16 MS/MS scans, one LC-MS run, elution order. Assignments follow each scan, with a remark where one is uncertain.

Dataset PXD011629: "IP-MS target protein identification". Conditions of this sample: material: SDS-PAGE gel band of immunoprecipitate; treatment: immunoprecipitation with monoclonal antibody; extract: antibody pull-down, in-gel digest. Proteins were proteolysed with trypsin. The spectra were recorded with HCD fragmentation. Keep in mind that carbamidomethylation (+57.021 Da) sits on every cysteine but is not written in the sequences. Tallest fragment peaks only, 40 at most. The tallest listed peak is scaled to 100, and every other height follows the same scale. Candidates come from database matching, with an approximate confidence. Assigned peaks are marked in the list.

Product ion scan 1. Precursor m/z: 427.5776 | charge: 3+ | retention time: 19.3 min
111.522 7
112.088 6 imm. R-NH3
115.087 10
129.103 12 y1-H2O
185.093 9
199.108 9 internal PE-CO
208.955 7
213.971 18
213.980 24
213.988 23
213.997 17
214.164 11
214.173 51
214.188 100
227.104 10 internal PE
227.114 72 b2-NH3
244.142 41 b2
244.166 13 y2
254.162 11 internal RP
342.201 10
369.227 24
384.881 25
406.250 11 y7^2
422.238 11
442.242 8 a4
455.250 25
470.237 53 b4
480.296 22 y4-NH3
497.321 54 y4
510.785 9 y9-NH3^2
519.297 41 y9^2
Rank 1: SRPETGRPRPK 0.90
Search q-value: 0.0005

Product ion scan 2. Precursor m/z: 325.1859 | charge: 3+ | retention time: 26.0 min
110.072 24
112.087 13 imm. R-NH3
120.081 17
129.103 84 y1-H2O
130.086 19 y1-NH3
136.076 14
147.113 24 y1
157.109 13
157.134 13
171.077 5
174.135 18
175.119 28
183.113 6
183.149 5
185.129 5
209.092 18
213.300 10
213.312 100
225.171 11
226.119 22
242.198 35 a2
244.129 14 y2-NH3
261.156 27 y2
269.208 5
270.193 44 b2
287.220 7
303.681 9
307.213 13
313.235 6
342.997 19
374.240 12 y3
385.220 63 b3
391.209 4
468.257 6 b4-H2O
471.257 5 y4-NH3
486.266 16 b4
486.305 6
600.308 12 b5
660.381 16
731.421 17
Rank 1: RIDTNLNK 0.99
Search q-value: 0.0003 | Protein match: Succinate dehydrogenase [ubiquinone] iron-sulfur subunit, mitochondrial (SDHB, P21912) | Organism: Homo sapiens

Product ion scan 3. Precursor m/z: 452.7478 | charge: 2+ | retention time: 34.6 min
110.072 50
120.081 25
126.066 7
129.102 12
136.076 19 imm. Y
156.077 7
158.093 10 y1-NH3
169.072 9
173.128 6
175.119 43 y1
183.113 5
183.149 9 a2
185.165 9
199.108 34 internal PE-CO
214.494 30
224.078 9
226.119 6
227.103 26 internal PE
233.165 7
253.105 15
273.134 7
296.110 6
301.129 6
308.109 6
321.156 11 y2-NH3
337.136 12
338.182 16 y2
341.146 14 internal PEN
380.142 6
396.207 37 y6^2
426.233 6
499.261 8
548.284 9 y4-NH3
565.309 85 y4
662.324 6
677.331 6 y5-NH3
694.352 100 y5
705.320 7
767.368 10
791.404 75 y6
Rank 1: IPENIYR 0.99
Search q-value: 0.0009 | Protein match: Leucine-rich PPR motif-containing protein, mitochondrial (LRPPRC, P42704) | Organism: Homo sapiens

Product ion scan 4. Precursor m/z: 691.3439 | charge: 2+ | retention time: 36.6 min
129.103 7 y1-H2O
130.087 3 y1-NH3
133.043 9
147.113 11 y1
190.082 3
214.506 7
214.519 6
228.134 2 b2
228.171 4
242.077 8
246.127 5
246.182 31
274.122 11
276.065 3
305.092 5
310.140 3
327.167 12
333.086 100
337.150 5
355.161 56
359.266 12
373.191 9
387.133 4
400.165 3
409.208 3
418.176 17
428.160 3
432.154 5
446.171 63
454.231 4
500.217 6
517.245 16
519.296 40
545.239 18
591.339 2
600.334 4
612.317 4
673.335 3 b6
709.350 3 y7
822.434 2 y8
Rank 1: VQNM[Oxidation]ALYADVGGK 0.90
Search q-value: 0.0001 | Protein match: Translocon-associated protein subunit delta (SSR4, P51571) | Organism: Homo sapiens

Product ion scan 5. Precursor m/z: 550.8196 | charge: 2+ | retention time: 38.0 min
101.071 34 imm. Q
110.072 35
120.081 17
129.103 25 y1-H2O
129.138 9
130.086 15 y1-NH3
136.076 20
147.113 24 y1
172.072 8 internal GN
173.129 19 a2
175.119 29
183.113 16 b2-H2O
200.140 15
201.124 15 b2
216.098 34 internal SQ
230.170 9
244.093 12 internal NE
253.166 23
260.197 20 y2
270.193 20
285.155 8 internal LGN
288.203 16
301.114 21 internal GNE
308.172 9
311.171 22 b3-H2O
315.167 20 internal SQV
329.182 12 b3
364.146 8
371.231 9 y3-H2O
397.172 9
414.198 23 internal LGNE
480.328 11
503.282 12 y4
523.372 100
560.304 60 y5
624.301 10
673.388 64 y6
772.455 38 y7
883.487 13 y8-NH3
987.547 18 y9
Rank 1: ISQVLGNEIK 0.99
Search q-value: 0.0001 | Protein match: Tumor protein p53-inducible protein 11 (TP53I11, O14683) | Organism: Homo sapiens

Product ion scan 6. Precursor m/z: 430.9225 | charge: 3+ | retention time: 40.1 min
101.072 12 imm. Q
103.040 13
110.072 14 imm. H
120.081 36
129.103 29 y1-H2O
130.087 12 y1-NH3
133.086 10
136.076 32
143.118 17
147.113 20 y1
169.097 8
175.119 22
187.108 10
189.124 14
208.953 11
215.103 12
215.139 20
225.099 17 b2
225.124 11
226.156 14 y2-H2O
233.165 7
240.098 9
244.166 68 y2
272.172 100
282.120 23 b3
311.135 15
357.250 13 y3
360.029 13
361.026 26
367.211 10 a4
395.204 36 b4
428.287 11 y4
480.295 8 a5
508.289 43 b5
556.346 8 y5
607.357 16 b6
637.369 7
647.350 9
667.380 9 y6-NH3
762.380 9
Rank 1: SHGLLVQQALPK 0.99
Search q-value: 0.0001 | Protein match: Cytosolic 5'-nucleotidase 3A (NT5C3A, Q9H0P0) | Organism: Homo sapiens

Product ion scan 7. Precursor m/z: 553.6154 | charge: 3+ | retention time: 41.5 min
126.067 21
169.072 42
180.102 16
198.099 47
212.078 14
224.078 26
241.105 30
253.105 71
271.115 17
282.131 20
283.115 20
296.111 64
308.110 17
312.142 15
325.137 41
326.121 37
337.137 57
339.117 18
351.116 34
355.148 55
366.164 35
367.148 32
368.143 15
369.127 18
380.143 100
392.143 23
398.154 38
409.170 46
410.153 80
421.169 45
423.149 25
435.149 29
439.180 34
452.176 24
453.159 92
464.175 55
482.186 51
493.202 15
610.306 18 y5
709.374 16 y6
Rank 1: LM[Oxidation]LQYDAVVNSPHR 0.60

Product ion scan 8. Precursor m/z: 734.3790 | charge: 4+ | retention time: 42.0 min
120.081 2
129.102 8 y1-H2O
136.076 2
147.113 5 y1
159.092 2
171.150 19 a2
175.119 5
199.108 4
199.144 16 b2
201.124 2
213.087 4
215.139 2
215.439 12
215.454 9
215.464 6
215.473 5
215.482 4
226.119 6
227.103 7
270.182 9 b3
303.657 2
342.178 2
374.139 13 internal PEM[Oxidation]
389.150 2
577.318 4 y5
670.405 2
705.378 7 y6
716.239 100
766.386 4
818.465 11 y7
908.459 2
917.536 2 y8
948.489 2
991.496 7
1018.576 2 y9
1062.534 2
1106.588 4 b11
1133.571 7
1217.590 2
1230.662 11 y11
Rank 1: VVAAPQRPGTEPQPEM[Oxidation]PDTVLQSETLK 0.90
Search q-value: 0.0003 | Protein match: Mitochondrial proton/calcium exchanger protein (LETM1, O95202) | Organism: Homo sapiens

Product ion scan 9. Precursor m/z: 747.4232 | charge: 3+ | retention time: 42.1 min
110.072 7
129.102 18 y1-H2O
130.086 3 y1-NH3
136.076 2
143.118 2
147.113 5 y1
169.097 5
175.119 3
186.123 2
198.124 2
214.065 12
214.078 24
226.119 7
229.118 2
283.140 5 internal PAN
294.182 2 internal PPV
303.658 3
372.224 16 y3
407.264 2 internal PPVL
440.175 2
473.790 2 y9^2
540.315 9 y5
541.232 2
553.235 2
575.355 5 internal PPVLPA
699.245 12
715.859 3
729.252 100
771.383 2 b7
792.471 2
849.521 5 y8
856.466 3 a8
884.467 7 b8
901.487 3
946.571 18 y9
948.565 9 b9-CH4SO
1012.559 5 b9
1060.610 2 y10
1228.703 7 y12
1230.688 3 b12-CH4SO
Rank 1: M[Oxidation]RPEIAGLKPANPPVLPAPQK 0.90
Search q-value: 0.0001 | Protein match: Endoplasmic reticulum mannosyl-oligosaccharide 1,2-alpha-mannosidase (MAN1B1, Q9UKM7) | Organism: Homo sapiens

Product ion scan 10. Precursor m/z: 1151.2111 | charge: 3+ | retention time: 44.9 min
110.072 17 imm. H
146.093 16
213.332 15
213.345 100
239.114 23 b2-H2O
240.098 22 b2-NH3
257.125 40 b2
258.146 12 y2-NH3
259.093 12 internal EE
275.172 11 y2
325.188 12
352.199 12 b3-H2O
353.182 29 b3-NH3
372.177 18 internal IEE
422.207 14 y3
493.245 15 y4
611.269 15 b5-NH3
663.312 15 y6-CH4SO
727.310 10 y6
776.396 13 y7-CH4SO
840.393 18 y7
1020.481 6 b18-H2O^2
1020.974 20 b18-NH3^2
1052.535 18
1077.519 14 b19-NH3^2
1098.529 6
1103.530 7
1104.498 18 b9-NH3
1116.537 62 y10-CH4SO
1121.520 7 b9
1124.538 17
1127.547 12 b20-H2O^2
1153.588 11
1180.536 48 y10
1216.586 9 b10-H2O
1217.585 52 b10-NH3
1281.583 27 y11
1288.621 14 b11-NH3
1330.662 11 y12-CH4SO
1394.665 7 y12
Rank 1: QQIEELENHLATQANNSHITPQDLSM[Oxidation]AM[Oxidation]QK 0.90
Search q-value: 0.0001 | Protein match: Nucleoporin p58/p45 (NUP58, Q9BVL2) | Organism: Homo sapiens

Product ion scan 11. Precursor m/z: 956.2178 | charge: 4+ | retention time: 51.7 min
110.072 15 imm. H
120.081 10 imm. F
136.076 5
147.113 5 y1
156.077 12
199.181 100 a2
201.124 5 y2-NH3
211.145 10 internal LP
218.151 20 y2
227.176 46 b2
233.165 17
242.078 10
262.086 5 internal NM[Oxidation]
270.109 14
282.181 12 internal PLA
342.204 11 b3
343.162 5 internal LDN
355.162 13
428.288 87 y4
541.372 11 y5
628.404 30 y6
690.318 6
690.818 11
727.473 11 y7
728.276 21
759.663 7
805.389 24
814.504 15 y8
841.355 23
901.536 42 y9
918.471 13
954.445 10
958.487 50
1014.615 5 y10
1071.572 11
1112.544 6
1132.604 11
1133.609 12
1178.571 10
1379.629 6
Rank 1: LLDNM[Oxidation]AEFFRPTEQDLQHGNSM[Oxidation]NSLSSVSLPLAK 0.90
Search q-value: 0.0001 | Protein match: Peroxisomal biogenesis factor 3 (PEX3, P56589) | Organism: Homo sapiens

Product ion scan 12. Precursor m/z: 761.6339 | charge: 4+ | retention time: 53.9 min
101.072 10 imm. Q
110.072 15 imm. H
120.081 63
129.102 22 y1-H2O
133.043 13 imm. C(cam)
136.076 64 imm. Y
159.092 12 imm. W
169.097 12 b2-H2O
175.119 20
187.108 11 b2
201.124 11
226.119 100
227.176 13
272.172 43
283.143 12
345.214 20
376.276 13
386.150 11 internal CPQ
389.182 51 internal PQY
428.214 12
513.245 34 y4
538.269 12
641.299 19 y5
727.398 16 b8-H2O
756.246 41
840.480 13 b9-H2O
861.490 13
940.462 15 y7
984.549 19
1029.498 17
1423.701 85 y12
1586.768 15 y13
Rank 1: VSISGTTVILTCPQYPGSEILWQHNDK 0.60

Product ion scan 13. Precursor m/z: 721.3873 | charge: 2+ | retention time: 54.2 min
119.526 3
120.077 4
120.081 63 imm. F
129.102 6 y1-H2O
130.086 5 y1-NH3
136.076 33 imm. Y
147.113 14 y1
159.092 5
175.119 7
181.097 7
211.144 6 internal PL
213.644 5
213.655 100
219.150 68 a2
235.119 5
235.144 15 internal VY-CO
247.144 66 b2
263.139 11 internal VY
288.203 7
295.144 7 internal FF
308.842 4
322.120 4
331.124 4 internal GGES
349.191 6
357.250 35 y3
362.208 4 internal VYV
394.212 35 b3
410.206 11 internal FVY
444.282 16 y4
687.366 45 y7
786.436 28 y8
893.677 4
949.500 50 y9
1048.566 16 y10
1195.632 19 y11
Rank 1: VFFVYVGGESPLK 0.99
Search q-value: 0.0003 | Protein match: Protein disulfide-isomerase TMX3 (TMX3, Q96JJ7) | Organism: Homo sapiens

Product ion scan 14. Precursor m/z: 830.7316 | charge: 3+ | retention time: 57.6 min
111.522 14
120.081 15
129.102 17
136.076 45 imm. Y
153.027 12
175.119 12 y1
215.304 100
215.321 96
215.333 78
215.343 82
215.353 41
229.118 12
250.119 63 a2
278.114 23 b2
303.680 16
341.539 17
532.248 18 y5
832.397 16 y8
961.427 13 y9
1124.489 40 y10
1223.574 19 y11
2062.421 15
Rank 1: NYLDAIYDVTVVYEGKDDGGQR 0.90
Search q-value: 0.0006 | Protein match: 1-acyl-sn-glycerol-3-phosphate acyltransferase epsilon (AGPAT5, Q9NUQ2) | Organism: Homo sapiens

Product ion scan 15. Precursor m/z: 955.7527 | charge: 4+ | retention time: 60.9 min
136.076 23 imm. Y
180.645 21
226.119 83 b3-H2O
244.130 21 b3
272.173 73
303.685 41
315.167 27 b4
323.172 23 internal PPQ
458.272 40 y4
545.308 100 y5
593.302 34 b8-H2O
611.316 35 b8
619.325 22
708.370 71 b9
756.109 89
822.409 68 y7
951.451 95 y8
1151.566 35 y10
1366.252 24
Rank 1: ATAAPAGAPPQPQDLEFTKLPNGLVIASLENYSPVSR 0.90
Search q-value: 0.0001 | Protein match: Cytochrome b-c1 complex subunit 2, mitochondrial (UQCRC2, P22695) | Organism: Homo sapiens

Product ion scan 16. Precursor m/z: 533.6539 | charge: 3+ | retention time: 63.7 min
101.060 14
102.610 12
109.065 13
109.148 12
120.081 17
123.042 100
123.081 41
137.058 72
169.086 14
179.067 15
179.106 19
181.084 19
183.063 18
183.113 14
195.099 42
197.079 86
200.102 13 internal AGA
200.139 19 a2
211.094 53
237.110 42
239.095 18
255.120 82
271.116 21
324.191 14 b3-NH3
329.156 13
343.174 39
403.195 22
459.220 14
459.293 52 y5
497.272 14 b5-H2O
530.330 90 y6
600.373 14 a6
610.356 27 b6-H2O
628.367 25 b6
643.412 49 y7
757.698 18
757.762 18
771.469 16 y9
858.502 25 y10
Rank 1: QVLSSLLSGALAGALAK 0.90
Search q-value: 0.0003 | Protein match: Mitochondrial coenzyme A transporter SLC25A42 (SLC25A42, Q86VD7) | Organism: Homo sapiens